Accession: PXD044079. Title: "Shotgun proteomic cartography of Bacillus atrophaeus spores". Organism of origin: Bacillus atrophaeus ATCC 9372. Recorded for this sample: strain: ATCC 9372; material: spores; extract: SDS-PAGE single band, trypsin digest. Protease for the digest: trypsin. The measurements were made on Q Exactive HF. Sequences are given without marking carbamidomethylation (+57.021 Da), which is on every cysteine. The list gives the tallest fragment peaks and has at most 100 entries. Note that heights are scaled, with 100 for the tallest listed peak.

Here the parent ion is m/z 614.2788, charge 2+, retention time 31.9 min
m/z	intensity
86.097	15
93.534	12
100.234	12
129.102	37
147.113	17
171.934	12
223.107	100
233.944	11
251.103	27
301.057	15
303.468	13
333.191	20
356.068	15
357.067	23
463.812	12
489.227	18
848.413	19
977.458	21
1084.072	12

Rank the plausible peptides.
SYEEEKEWK, probability 99%

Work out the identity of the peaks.
129.10: y1-H2O | 147.11: y1 | 223.11: a2 | 251.10: b2 | 333.19: y2 | 489.23: y7++ | 848.41: y6 | 977.46: y7

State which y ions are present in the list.
y1, y2, y6 and y7.

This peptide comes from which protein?
ABC transporter ATP-binding protein (BATR1942_00495, A0ABM5LT88), residues 562 to 570.